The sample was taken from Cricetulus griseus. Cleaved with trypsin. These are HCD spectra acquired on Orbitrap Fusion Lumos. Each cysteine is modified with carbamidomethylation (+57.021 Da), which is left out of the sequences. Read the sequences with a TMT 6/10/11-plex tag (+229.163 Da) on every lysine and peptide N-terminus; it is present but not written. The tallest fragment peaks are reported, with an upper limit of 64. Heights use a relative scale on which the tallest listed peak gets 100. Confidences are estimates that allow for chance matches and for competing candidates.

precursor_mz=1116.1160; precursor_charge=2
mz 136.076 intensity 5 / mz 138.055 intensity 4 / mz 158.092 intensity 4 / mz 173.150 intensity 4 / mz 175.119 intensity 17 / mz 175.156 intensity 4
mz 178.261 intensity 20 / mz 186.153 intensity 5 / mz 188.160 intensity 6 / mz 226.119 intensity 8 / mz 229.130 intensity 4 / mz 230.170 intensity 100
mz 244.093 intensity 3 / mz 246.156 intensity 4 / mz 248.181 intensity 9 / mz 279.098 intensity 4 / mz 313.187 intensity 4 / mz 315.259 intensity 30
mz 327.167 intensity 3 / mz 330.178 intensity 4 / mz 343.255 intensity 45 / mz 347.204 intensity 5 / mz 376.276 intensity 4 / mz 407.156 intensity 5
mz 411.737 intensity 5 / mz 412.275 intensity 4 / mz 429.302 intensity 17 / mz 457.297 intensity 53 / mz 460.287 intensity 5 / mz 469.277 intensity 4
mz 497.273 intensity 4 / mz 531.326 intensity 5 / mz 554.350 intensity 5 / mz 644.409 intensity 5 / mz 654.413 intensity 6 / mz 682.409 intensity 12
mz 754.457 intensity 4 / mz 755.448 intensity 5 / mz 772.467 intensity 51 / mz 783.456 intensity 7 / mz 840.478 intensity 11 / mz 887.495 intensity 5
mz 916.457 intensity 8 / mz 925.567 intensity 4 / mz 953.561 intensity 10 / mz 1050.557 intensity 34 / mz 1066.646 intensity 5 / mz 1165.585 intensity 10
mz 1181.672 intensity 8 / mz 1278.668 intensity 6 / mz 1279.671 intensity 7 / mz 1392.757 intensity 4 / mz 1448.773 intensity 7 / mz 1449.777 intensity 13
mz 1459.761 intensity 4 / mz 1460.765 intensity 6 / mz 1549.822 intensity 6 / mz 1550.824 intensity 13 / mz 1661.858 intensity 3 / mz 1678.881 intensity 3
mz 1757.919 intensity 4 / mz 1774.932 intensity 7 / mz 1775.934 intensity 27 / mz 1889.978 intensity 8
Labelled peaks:
- y1 +R, 175.119
- y2 +A, 246.156
- y3 +T, 347.204
- y4 +L, 460.287
- y5 +A, 531.326
- y6 +L, 644.409
- y7 +Q, 772.467
- y8 +D, 887.495
- y9 +Y, 1050.557
- y10 +D, 1165.585
- y11 +I, 1278.668
- y13 +GL, 1448.773
- y14 +T, 1549.822
- y16 +PQ, 1774.932
- b1 +L, 343.255
- b2 +N, 457.297
- b3 +P, 554.350
- b4 +Q, 682.409
- b5 +T, 783.456
- b6 +G, 840.478
- b7 +L, 953.561
- b8 +I, 1066.646
- b9 +D, 1181.672
- b11 +YD, 1459.761
- y1-NH3, 158.092
- y2-NH3, 229.130
- y3-NH3, 330.178
- y7-H2O, 754.457
- y7-NH3, 755.448
- y16-NH3, 1757.919
- a1, 315.259
- a2, 429.302
- a4, 654.413
- a7, 925.567
- internal-PQ, 226.119
- internal-DQ, 244.093
- internal-DY, 279.098
- internal-QLA, 313.187
- internal-PQT, 327.167
- internal-YDQ, 407.156
- internal-PQTGL, 497.273
- Imm-Y, 136.076
- intact tag, 230.170
- y11 isotope, 1279.671
- b11 isotope, 1460.765
Likeliest peptide: LNPQTGLIDYDQLALTAR - confident, 99%
Modifications: only the fixed ones
Molecular formula: C96[13C]4H164N25[15N]O31
Theoretical neutral mass: 2230.2160 Da
Error: +0.6 ppm
Precursor neutral mass: 2230.217 Da
Order not fixed by the main ion series: none